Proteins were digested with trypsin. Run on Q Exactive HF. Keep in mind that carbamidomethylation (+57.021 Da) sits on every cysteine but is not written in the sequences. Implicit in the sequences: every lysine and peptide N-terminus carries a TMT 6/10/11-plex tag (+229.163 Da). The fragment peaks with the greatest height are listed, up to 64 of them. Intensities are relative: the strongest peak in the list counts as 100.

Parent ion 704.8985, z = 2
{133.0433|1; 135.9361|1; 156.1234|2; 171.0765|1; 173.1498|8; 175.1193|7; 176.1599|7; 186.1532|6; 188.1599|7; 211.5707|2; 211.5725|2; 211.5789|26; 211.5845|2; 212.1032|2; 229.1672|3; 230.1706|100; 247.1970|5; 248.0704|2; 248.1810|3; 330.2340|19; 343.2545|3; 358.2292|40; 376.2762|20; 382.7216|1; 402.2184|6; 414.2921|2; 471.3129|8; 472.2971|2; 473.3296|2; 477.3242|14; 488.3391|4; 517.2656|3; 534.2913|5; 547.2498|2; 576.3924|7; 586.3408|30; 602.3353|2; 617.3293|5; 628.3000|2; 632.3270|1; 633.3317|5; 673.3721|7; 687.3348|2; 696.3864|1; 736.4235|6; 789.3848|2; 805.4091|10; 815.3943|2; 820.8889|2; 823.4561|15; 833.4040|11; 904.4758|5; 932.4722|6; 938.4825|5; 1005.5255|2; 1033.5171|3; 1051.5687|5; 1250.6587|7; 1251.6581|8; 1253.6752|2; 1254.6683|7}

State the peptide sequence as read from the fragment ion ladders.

Neutral precursor mass: 1407.782 Da, from m/z 704.8985 at charge 2+.

y series | from C-terminus | start H2O + H+ (19.018):
y1 376.2762: +357.2584 = K(+229.16)
y2 477.3242: +101.0480 = T
y3 576.3924: +99.0682 = V
y4 736.4235: +160.0311 = C(+57.02)
y5 823.4561: +87.0326 = S
y6 938.4825: +115.0264 = D
y7 1051.5687: +113.0862 = L/I
MH+ minus the last y ion: 357.22 = Q with the terminal +229.16

b series, read from the N-terminus, starting from a proton (1.007):
b1 358.2292: +357.2219 = Q with the terminal +229.16
b2 471.3129: +113.0837 = L/I
b3 586.3408: +115.0279 = D
b4 673.3721: +87.0313 = S
b5 833.4040: +160.0319 = C(+57.02)
b6 932.4722: +99.0682 = V
b7 1033.5171: +101.0449 = T
What is left from the last b ion to MH+ less water: 357.26 = K(+229.16)

Peptide matched to the spectrum: QLDSCVTK, computed mass 1407.780 Da. The mass differences alone cannot distinguish L from I.

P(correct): 99%
Peaks accounted for: 133.0433 [imm(C(cam))], 230.1706 [cleaved tag], 248.0704 [internal SC], 330.2340 [a1], 358.2292 [b1], 376.2762 [y1], 471.3129 [b2], 477.3242 [y2], 576.3924 [y3], 586.3408 [b3], 673.3721 [b4], 696.3864 [precursor-NH3++], 736.4235 [y4], 805.4091 [a5], 815.3943 [b5-H2O], 823.4561 [y5], 833.4040 [b5], 904.4758 [a6], 932.4722 [b6], 938.4825 [y6], 1005.5255 [a7], 1033.5171 [b7], 1051.5687 [y7]